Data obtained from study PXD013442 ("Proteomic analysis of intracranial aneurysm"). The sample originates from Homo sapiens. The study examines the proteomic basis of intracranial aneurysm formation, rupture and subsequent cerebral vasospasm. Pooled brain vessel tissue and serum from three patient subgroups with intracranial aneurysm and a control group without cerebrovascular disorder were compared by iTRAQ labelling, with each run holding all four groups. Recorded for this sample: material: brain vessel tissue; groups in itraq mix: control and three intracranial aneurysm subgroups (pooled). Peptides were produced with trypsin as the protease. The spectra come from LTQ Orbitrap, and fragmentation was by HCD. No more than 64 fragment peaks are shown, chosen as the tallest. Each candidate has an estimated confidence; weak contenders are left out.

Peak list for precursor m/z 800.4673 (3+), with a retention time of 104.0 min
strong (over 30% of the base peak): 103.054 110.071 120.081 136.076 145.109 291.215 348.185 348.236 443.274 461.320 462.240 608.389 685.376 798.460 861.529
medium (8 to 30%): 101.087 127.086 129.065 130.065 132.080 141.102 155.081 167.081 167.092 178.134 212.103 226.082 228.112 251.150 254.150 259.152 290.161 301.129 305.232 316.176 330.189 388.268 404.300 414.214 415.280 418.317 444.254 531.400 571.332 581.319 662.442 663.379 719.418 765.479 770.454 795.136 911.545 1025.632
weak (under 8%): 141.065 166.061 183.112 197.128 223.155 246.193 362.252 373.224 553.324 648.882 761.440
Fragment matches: 348.236 (y2); 110.071 (imm. H); 291.215 (y1); 120.081 (imm. F); 685.376 (b5); 461.320 (y3); 145.109 (intact tag); 861.529 (y7); 798.460 (b6); 608.389 (y4); 443.274 (b3); 136.076 (imm. Y); 571.332 (b4); 155.081 (PG internal); 301.129 (YH internal); 330.189 (b2); 254.150 (PGV internal); 251.150 (HL internal); 415.280 (a3); 259.152 (b1); 911.545 (b7); 414.214 (LYH internal); 127.086 (PG-CO internal); 719.418 (b11++); 553.324 (b4-H2O); 223.155 (HL-CO internal)
Ranking:
1. [iTRAQ4plex]-NALQNIILYHLTPGVFIGK[iTRAQ4plex]: 99%
Modified residues: an iTRAQ 4-plex tag on the N-terminus and an iTRAQ 4-plex tag on K19
Formula: C108[13C]6H183N27[15N]2O27
Explained intensity: 61%
Species: Homo sapiens
Observed mass: 2398.380 Da